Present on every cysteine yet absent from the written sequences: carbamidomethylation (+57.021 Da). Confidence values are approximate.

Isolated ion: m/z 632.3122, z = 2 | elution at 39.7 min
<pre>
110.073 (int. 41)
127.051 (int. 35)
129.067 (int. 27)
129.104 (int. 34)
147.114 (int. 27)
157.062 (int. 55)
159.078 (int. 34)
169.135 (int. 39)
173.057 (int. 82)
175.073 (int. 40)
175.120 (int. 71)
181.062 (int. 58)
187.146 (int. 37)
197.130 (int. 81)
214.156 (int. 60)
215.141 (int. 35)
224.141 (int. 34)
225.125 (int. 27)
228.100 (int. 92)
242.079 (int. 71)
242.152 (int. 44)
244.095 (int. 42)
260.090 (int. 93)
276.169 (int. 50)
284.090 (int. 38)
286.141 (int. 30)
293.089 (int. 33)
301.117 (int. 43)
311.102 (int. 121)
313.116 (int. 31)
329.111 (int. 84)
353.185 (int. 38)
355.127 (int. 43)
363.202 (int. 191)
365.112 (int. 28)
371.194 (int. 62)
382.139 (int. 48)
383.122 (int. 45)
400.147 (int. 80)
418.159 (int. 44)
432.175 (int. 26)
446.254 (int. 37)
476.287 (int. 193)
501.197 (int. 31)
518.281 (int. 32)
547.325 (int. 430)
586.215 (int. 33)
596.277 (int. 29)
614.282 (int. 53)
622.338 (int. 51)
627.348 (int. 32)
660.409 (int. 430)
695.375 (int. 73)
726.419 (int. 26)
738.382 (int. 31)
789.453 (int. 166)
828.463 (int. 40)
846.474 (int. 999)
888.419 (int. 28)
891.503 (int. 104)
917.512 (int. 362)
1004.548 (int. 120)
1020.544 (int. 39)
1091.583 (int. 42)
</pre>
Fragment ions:
- y1, 175.120
- y2, 276.169
- y3, 363.202
- y4, 476.287
- y5, 547.325
- y6, 660.409
- y7, 789.453
- y8, 846.474
- y9, 917.512
- y10, 1004.548
- y11, 1091.583
- b2, 173.057
- b3, 260.090
- b5, 418.159
- y8-H2O, 828.463
- b3-H2O, 242.079
- b4-H2O, 329.111
- b5-H2O, 400.147
- b7-H2O, 586.215
- internal AG, 129.067
- internal SS-H2O, 157.062
- internal SA, 159.078
- internal SS, 175.073
- internal AGEI, 371.194
ID: GDSSAGEIALSTR
Probability correct: 99%
Other possibilities: none
Mods: none | Molecular formula: C50H86N16O22 | Calculated mass: 1262.6103 Da | Precursor mass error: -0.3 ppm | Bond coverage: 11 of 12 | Precursor neutral mass: 1262.610 Da | Residues whose order the peaks leave open: G1-D2

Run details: Species of origin: Homo sapiens. Fragmentation: HCD.